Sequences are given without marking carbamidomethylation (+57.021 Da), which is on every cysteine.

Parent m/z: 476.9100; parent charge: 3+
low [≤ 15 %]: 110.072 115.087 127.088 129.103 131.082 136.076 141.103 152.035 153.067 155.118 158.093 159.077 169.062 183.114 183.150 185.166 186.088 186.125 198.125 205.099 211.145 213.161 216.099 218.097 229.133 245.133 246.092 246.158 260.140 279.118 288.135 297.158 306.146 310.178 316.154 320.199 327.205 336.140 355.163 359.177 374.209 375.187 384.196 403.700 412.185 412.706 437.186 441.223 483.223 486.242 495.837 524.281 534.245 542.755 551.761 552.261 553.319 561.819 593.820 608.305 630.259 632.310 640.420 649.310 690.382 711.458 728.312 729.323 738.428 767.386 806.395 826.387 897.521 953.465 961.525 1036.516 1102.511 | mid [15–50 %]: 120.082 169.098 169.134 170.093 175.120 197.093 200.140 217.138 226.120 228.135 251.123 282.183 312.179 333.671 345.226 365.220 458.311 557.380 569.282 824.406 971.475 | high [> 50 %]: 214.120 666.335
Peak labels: {"y1 +R": 175.120, "y2 +H": 312.179, "y3 +E": 441.223, "y4 +Q": 569.282, "y5 +P": 666.335, "y5++": 333.671, "y6 +T": 767.386, "y6++": 384.196, "y7 +G": 824.406, "y7++": 412.706, "y8 +F": 971.475, "y8++": 486.242, "y9 +M": 1102.511, "y9++": 551.761, "y10++ +I": 608.305, "b2 +VN": 214.120, "b3 +I": 327.205, "y1-NH3": 158.093, "y4-NH3": 552.261, "y5-NH3": 649.310, "y6-H2O++": 375.187, "y7-H2O": 806.395, "y7-H2O++": 403.700, "y8-H2O": 953.465, "y9-H2O++": 542.755, "b2-NH3": 197.093, "b3-NH3": 310.178, "a2": 186.125, "int(GT-CO)": 131.082, "int(GT)": 159.077, "int(PQ-CO)": 198.125, "int(NI-CO)": 200.140, "int(FG)": 205.099, "int(IM-CO)": 217.138, "int(PQ)": 226.120, "int(NI)": 228.135, "int(IM)": 245.133, "int(MF-CO)": 251.123, "int(MF)": 279.118, "int(FGT-H2O)": 288.135, "int(FGT)": 306.146, "int(MFG)": 336.140, "int(PQE)": 355.163, "int(NIM)": 359.177, "int(MFGT)": 437.186, "Imm-H": 110.072, "Imm-F": 120.082}
Best hit: VNIMFGTPQEHR - secure
Elemental formula: C62H97N19O18S; Calculated monoisotopic mass: 1427.6980 Da; Order not fixed by the main ion series: V1-N2

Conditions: The sample is from Homo sapiens. Precursor fragmentation: HCD.